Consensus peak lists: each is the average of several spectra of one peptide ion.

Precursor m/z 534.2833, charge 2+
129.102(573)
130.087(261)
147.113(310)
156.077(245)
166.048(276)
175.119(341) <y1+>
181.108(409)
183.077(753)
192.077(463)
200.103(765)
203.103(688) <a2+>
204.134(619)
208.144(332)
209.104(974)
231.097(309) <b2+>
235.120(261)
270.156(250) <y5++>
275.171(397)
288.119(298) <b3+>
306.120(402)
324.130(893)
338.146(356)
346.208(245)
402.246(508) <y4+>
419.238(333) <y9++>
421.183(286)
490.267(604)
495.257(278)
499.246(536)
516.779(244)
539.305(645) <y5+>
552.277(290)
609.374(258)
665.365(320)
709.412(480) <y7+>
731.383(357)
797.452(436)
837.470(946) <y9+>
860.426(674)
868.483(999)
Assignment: TEGAGLHGVAR
Reliability: very high
Modified residues: none | Calculated mass: 1066.5520 Da | Explained intensity: 26% | Backbone bonds with an ion: 6 of 10 | Residues whose order the peaks leave open: T1-E2, G5-L6, G8-A10

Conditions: The biological material was derived from Escherichia coli. For these spectra the fragmentation method was HCD.